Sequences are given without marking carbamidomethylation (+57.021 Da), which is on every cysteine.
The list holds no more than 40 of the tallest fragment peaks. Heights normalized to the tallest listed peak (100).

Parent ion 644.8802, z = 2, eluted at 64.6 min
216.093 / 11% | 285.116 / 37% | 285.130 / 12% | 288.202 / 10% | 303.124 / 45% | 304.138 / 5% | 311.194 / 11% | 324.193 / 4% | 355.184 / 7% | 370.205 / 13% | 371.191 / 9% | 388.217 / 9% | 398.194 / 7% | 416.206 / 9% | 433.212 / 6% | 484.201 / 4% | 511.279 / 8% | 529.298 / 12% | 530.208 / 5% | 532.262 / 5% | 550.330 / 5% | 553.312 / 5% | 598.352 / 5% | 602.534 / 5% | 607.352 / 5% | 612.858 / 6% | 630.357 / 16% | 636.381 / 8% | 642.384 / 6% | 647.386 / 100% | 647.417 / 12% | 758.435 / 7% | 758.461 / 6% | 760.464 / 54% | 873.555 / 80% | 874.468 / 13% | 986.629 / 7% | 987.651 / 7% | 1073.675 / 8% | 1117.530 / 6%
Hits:
1) TNSILLPYVIR	very high, 99%
Chemical formula: C60H101N15O16; Mass error: -7.2 ppm; Intensity explained: 74%; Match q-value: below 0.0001
Ion assignments: 288.202: y2, 550.330: y4, 647.386: y5, 324.193: y5^2, 760.464: y6, 873.555: y7, 986.629: y8, 1073.675: y9, 216.093: b2, 303.124: b3, 416.206: b4, 529.298: b5, 642.384: b6, 630.357: y5-NH3, 285.116: b3-H2O, 398.194: b4-H2O, 511.279: b5-H2O, 388.217: a4, 636.381: prec-NH3^2

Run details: Protein digestion was performed with trypsin.